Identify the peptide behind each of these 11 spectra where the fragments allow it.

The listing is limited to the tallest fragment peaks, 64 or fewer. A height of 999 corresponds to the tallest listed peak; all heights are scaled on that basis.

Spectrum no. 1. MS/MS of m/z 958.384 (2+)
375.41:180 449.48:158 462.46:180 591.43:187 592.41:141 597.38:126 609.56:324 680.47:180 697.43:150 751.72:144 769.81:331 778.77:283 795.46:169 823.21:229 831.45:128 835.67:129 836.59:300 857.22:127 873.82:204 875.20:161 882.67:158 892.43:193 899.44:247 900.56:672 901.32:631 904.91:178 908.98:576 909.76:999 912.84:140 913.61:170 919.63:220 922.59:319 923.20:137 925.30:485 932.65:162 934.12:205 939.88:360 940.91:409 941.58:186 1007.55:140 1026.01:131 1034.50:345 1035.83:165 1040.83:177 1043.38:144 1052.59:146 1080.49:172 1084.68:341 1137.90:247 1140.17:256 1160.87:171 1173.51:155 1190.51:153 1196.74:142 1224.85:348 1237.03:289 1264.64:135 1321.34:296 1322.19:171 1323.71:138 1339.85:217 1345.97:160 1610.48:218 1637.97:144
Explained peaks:
y3+ 375.41
y4+ 462.46
y5+ 609.56
y6+ 680.47
y14-H3PO4++ or y7-NH3+ 778.77
b7-H3PO4+ or y7+ 795.46
prec-H3PO4++ 908.98
b8+ 1007.55
y10+ 1137.90
y11+ 1224.85
y12+ 1339.85
Candidate peptides:
* FDS(+79.97)FN(+0.98)SNNNDAFSLSR (80%)
* FDSFN(+0.98)S(+79.97)NNNDAFSLSR (15%)
The fragments leave the site open.

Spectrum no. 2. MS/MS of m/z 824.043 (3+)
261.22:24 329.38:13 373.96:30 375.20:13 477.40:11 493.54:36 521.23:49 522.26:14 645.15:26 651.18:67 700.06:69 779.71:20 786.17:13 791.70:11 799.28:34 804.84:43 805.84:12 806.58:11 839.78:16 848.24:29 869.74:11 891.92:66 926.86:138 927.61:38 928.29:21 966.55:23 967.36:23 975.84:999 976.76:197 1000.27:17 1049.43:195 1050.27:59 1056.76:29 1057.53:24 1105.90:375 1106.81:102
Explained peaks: no assignments
Candidate peptides: no confident match

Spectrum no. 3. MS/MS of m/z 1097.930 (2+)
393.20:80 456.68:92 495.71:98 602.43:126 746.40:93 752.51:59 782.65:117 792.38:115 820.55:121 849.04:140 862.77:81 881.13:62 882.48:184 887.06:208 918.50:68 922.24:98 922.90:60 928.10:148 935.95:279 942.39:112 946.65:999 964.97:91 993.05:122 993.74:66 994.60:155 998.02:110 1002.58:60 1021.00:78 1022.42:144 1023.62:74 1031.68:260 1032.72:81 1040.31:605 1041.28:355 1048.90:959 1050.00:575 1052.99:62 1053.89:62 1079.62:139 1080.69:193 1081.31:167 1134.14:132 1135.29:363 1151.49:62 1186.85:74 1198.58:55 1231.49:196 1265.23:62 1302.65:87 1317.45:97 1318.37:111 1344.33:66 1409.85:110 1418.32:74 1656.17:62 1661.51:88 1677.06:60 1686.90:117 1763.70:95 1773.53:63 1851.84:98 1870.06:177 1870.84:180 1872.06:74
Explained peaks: no assignments
Candidate peptides: not identified

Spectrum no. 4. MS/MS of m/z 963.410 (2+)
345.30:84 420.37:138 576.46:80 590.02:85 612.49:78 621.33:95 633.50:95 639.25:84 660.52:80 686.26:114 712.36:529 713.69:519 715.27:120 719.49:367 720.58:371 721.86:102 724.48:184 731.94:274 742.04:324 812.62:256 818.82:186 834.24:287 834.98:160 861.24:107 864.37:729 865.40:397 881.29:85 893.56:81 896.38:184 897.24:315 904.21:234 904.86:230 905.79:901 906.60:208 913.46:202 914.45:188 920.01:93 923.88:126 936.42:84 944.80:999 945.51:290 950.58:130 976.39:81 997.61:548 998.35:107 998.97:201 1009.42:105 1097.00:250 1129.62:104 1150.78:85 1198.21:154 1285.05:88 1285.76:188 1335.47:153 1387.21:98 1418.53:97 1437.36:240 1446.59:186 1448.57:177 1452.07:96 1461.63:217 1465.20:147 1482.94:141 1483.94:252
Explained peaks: no assignments
Candidate peptides: no peptide assigned

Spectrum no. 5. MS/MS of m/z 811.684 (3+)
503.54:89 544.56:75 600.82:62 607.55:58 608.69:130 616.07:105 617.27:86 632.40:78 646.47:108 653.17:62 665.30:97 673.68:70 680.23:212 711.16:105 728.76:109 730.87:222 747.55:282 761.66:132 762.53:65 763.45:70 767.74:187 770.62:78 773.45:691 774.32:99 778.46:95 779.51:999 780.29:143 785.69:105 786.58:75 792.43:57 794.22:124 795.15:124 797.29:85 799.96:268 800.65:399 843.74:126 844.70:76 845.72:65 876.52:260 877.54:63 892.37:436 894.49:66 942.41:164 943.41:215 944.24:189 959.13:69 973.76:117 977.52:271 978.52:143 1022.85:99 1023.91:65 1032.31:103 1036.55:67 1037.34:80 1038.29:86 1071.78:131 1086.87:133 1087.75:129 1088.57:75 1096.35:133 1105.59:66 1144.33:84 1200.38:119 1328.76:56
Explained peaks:
y4+ 503.54
b9++ 600.82
b10-H3PO4++ 616.07
y5+ 632.40
b5+ 646.47
b11-H3PO4++ 680.23
b11++ 728.76
y6+ 747.55
b12-H2O++ 770.62
y7+ 876.52
y7+ M+1 877.54
b14-H2O++ 892.37
y14++ 894.49
b7+ 942.41
b16-H3PO4++ or b8-H3PO4+ 973.76
y8+ 977.52
y8+ M+1 978.52
b16++ 1022.85
y16++ 1032.31
b17++ 1086.87
y17++ 1096.35
y9+ 1105.59
b18++ 1144.33
b10+ 1328.76
Candidate peptides:
* IEKFQS(+79.97)EEQ(+0.98)QQTEDELQDK (90%)
* IEKFQ(+0.98)S(+79.97)EEQQQTEDELQDK (5%)
The fragments leave the site open.
Elemental formula: C98H154N25O45P
Bond coverage: 14 of 18

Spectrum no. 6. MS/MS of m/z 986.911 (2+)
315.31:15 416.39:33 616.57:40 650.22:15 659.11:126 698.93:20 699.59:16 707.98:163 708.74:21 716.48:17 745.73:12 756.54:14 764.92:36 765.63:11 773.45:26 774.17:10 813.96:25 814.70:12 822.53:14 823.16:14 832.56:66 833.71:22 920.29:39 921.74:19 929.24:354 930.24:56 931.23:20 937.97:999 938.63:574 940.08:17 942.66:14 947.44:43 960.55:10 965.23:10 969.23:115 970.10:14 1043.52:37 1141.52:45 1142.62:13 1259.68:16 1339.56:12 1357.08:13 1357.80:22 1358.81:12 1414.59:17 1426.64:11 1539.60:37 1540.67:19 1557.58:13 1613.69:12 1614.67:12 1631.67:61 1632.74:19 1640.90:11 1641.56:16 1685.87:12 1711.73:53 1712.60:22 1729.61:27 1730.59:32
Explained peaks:
y4+ 416.39
y6+ 616.57
y13-H3PO4++ 659.11
y13++ 707.98
y14++ 764.92
y15-H3PO4++ 773.45
y8+ 832.56
y8+ M+1 833.71
prec-H3PO4++ 937.97
y9+ 947.44
b10-H3PO4+ 1043.52
b10+ 1141.52
b10+ M+1 1142.62
y12+ 1357.80
y12+ M+1 1358.81
b14-H2O+ 1539.60
b16-H3PO4+ 1631.67
b16-H3PO4+ M+1 1632.74
b16-H2O+ 1711.73
b16-H2O+ M+1 1712.60
b16+ 1729.61
b16+ M+1 1730.59
Candidate peptides:
* (+42.01)-ASEN(+0.98)NGS(+79.97)RSDSESITAPK (50%)
* (+42.01)-ASEN(+0.98)NGSRS(+79.97)DSESITAPK (45%)
The fragments leave the site open.

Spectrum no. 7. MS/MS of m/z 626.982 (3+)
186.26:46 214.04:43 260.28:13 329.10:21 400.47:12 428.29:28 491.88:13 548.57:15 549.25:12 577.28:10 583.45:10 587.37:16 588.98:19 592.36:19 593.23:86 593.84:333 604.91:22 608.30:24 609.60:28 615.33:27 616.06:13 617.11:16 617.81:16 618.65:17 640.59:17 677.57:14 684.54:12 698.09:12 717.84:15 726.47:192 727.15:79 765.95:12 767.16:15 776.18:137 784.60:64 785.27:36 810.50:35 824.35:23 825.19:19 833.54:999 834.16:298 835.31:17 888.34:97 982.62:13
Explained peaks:
a2+ 186.26
b2+ 214.04
b3+ 329.10
b4+ 428.29
prec-H3PO4+++ 593.84
y10++ 604.91
y13++ 726.47
y14-H3PO4++ 727.15
y14++ 776.18
b15++ 810.50
y15-H2O++ 824.35
y15++ 833.54
Candidate peptides:
* NVDVGDALISQS(+79.97)PKDLK (80%)
* NVDVGDALIS(+79.97)QSPKDLK (20%)
The fragments leave the site open.

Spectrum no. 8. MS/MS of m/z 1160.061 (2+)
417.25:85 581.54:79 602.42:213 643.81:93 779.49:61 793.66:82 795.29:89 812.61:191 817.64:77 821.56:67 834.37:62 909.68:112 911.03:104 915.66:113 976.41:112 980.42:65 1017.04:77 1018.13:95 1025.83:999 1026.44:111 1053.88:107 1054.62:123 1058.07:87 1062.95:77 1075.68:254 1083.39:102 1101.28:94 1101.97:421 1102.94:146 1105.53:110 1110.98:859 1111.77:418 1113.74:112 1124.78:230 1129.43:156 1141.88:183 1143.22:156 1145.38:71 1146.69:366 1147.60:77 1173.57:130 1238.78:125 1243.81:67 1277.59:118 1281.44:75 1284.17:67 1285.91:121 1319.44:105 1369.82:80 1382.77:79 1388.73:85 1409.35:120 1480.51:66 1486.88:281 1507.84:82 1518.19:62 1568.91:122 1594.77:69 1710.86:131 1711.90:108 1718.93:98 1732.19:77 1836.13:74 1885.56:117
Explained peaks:
y4-NH3+ 417.25
a6+ 581.54
y6+ 602.42
y8+ 812.61
b8-NH3+ 817.64
y17-H2O++ 911.03
y19++ 1025.83
y11-H3PO4+ 1075.68
prec-H3PO4++ 1110.98
b11+ 1146.69
b11+ M+1 1147.60
y11+ 1173.57
b12+ 1243.81
y13+ 1388.73
b14+ 1507.84
y16+ 1710.86
y16+ M+1 1711.90
Candidate peptides:
* VGIPNQPQPSQPPS(+79.97)PIPAN(+0.98)GSR (99%)
Elemental formula: C97H156N29O35P
Bond coverage: 7 of 21

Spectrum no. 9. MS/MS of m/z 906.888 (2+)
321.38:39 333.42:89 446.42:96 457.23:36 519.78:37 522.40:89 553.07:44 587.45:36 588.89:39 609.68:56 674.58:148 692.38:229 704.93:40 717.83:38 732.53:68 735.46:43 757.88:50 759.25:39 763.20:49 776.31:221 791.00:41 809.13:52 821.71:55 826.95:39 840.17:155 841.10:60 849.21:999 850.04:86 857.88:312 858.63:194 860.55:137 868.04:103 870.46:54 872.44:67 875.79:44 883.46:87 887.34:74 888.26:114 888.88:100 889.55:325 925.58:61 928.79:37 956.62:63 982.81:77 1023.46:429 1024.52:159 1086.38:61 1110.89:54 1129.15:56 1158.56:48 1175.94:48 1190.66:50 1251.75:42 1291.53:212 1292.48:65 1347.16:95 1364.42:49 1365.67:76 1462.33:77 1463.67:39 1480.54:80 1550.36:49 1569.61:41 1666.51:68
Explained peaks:
y3+ 333.42
y4+ 446.42
b5+ 522.40
b7-H3PO4+ 692.38
y13++ 732.53
y14++ 776.31
prec-H3PO4++ 857.88
b8+ 887.34
y9-H3PO4+ 925.58
b9-H3PO4+ 956.62
y9+ 1023.46
y9+ M+1 1024.52
y10+ 1190.66
y11+ 1291.53
y11+ M+1 1292.48
y13-H3PO4+ 1365.67
y13+ 1463.67
b13+ 1480.54
Candidate peptides:
* VYSTATS(+79.97)PS(+79.97)PSEISVK (80%)
* VYSTAT(+79.97)SPS(+79.97)PSEISVK (10%)
* VYSTATS(+79.97)PSPS(+79.97)EISVK (5%)
The fragments leave the site open.

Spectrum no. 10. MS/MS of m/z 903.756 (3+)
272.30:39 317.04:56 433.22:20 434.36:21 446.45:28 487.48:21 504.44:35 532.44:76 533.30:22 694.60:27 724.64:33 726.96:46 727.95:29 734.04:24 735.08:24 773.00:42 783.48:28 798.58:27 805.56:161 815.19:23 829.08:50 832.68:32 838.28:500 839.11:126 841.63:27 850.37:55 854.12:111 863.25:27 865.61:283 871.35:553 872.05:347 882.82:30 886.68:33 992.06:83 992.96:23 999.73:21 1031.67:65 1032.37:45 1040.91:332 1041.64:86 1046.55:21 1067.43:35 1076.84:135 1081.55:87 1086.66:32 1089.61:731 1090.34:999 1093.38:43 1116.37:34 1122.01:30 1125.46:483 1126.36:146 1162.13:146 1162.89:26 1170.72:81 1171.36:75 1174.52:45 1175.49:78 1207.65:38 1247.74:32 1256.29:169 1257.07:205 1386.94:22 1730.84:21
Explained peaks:
y2+ 272.30
b5+ 532.44
b5+ M+1 533.30
y13++ 734.04
y21+++ 783.48
b14++ 798.58
b15-H2O++ 854.12
b15++ 863.25
prec-H3PO4+++ 871.35
y18-H3PO4++ 992.06
b18++ 999.73
y18++ 1040.91
b10+ 1076.84
y19++ 1089.61
y20++ 1125.46
b22-H3PO4++ 1170.72
y21++ 1174.52
y22++ 1256.29
y23-H3PO4++ 1257.07
y15+ 1730.84
Candidate peptides:
* VVYVAPPRPPS(+79.97)PVREGSEEGSS(+79.97)PR (70%)
* VVYVAPPRPPS(+79.97)PVREGSEEGS(+79.97)SPR (10%)
* VVYVAPPRPPSPVREGS(+79.97)EEGSS(+79.97)PR (10%)
The fragments leave the site open.

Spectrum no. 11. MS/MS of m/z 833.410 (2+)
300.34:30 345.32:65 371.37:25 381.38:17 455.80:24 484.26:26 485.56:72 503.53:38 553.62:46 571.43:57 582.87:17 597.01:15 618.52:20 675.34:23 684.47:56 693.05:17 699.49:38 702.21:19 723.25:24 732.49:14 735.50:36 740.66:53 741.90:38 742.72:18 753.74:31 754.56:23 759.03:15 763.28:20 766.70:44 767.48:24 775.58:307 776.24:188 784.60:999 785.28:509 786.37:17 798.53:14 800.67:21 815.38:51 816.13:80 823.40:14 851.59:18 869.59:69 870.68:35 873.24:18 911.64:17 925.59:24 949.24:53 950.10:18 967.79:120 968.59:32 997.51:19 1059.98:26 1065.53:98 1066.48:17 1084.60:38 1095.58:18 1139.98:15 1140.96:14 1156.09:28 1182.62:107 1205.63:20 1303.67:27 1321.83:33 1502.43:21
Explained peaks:
b3+ 300.34
y3+ 345.32
y5-H3PO4+ 485.56
b6-H2O+ 553.62
b6+ 571.43
y6+ 684.47
b7+ 699.49
prec-H3PO4++ 784.60
y9-H3PO4+ 869.59
b9+ 925.59
y9+ 967.79
b11-H2O+ 1065.53
b11-H2O+ M+1 1066.48
y11-H3PO4+ 1084.60
y11+ 1182.62
b13-H2O+ 1303.67
b13+ 1321.83
Candidate peptides:
* ALDLASKPEGTGT(+79.97)PTK (75%)
* ALDLASKPEGT(+79.97)GTPTK (25%)
The fragments leave the site open.

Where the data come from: Organism(s): Arabidopsis thaliana. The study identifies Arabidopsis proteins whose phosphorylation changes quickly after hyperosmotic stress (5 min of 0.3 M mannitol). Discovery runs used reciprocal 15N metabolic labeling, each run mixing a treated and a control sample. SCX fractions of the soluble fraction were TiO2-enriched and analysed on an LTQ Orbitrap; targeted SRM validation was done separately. Seedlings grown in liquid culture 10 d with 14N or 15N nitrogen; mixed 1:1 (treated/control); soluble proteins methanol/chloroform precipitated, trypsin digested, SCX fractionated, TiO2 phosphopeptide enrichment, LC-MS/MS on LTQ Orbitrap. Measurements were performed with LTQ Orbitrap as the instrument. Fragment masses are of low resolution, good to about 0.5 m/z.